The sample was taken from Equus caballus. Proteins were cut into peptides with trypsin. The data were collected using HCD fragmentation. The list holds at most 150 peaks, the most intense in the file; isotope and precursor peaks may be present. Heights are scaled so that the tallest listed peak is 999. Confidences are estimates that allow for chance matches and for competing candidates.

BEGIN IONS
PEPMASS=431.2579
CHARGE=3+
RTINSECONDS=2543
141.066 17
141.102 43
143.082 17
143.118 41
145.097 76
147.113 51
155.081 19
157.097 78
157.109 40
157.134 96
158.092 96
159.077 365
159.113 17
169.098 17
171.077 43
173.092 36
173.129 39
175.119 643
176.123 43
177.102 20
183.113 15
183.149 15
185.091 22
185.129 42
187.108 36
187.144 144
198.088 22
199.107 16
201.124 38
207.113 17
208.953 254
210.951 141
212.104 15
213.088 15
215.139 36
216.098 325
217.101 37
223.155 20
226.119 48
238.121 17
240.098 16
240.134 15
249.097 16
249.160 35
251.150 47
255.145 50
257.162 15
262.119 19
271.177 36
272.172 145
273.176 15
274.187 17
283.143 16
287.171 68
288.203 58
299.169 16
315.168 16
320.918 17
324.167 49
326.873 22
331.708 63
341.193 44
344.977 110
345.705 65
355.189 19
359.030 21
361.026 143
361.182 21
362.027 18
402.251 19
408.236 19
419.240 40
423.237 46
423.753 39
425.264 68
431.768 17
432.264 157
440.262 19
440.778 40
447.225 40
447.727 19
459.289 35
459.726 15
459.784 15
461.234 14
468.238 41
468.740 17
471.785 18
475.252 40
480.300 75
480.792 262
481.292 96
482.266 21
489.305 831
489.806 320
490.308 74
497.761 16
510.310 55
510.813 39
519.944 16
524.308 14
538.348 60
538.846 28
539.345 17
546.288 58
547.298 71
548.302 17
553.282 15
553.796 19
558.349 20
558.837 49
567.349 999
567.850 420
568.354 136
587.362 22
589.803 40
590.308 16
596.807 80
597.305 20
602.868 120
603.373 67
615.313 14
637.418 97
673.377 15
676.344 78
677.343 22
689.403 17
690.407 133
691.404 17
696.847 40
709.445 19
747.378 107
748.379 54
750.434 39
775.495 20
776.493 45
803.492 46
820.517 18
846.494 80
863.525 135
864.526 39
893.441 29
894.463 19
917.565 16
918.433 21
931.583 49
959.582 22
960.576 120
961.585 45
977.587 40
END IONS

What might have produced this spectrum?
SAGVPSRVIHIR
ID confidence: secure

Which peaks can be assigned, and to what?
141.066 → b2-H2O
157.097 → internal GV
157.109 → y1-H2O
158.092 → y1-NH3
159.077 → b2
175.119 → y1
176.123 → y1 M+1
185.091 → internal PS
198.088 → b3-H2O
216.098 → b3
217.101 → b3 M+1
223.155 → internal IH-CO
251.150 → internal IH
271.177 → y2-NH3
287.171 → a4
288.203 → y2
315.168 → b4
341.193 → internal PSR
402.251 → y11³⁺
408.236 → y3-NH3
425.264 → y3
440.262 → internal VPSR
440.778 → y7²⁺
480.300 → y8-H2O²⁺
480.792 → y8-NH3²⁺
481.292 → y8-NH3²⁺ M+1
489.305 → y8²⁺
489.806 → y8²⁺ M+1
490.308 → y8²⁺ M+2
538.348 → y4
558.349 → y10-H2O²⁺
558.837 → y10-NH3²⁺
567.349 → y10²⁺
567.850 → y10²⁺ M+1
568.354 → y10²⁺ M+2
602.868 → y11²⁺
603.373 → y11²⁺ M+1
637.418 → y5
690.407 → internal PSRVIH
691.404 → internal PSRVIH M+1
776.493 → y6-NH3
863.525 → y7-NH3
864.526 → y7-NH3 M+1
959.582 → y8-H2O
960.576 → y8-NH3
961.585 → y8-NH3 M+1
Likely interfering peptide: LAEQFPR/2 at m/z 430.73, with b2 185.129, y2 272.172, y3 419.240, y4 547.298, y5 676.344, y6 747.378